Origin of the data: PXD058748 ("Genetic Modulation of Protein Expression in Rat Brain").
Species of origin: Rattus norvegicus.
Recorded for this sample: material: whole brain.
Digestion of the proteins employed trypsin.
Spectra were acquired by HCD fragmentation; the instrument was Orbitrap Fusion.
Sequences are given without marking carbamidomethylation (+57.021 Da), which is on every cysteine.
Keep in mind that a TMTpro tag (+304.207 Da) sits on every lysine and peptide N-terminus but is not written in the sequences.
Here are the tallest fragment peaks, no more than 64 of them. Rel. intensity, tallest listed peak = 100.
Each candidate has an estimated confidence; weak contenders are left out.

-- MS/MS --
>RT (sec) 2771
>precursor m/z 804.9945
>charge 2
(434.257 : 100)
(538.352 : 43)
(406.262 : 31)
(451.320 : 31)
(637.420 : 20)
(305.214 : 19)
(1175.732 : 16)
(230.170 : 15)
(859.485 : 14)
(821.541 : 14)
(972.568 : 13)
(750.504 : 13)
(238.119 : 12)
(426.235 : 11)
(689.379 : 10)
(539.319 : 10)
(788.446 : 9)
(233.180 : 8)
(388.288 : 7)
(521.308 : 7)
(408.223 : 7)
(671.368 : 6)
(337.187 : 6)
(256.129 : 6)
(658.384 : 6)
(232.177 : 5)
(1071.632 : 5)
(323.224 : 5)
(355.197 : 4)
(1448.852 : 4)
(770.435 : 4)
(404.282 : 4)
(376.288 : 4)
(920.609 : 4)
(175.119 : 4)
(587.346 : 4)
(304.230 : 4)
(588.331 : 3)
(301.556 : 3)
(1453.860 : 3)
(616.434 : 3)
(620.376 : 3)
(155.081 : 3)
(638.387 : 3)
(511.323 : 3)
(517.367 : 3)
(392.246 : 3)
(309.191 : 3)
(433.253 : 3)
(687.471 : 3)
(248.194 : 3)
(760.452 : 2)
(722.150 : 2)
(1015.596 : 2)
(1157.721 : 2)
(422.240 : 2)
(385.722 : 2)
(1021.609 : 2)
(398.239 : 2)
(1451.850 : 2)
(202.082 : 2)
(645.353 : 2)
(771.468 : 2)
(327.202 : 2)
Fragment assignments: y1 451.320; y2 538.352; y3 637.420; y4 750.504; y5 821.541; y6 920.609; y9 1175.732; b1 434.257; b3 588.331; b4 689.379; b5 788.446; b6 859.485; b7 972.568; b8 1071.632; y9-H2O 1157.721; b4-H2O 671.368; b5-H2O 770.435; a1 406.262; a5 760.452; internal PG 155.081; internal PGT-H2O 238.119; internal PGT 256.129; internal PGTV 355.197; internal PGTVA 426.235; internal PGTVAL 539.319; cleaved tag 305.214
Proposed peptide: EPGTVALVSK (99%)
PTMs: only the fixed ones; Elemental formula: C60[13C]14H127N13[15N]4O21; Monoisotopic mass: 1607.9744 Da; Protein match: GrpE protein homolog 1, mitochondrial (Grpel1, P97576); Taxon: Rattus norvegicus; Measured neutral mass: 1607.974 Da